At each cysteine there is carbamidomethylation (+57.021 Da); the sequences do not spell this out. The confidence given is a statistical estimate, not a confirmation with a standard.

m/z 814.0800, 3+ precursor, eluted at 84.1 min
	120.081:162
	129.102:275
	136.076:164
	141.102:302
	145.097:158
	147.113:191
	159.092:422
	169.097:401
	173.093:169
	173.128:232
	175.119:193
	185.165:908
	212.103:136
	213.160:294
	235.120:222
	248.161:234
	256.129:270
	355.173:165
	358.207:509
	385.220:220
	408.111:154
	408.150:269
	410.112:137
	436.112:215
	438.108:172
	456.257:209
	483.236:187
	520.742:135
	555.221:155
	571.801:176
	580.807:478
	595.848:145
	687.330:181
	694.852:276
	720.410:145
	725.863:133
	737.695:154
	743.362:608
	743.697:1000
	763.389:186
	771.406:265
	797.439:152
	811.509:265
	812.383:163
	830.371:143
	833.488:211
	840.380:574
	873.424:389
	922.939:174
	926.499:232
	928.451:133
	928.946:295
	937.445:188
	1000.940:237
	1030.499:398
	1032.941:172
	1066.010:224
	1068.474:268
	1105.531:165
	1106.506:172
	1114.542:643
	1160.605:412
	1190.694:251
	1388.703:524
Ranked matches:
  VLPAWQGYHPMPHEVEIAHTK, 99%
Mods: none | Calculated mass: 2439.2158 Da | Bond coverage: 13 of 20 | Source protein: CBP80/20-dependent translation initiation factor (CTIF, O43310) | Protein positions: 164-184 | Organism: Homo sapiens | Order not fixed by the main ion series: V1-L2, G7-Y8, P10-M11, P12-H13, E14-I17
Fragment matches: 129.102 y1-H2O, 136.076 Y immonium, 141.102 int PA-CO, 147.113 y1, 159.092 W immonium, 169.097 int PA, 185.165 a2, 213.160 b2, 235.120 int HP, 248.161 y2, 385.220 y3, 456.257 y4, 483.236 int PAWQ, 571.801 y10-H2O++, 580.807 y10++, 694.852 y12++, 743.362 y19+++, 743.697 y19+++ isotope, 763.389 y13++, 873.424 y15++, 926.499 y8, 928.451 y16-H2O++, 928.946 y16-NH3++, 937.445 y16++, 1030.499 y17++, 1066.010 y18++, 1105.531 y19-H2O++, 1114.542 y19++, 1160.605 y10, 1388.703 y12

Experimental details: Sample: Homo sapiens. The digesting enzyme was trypsin. Precursors were fragmented using HCD.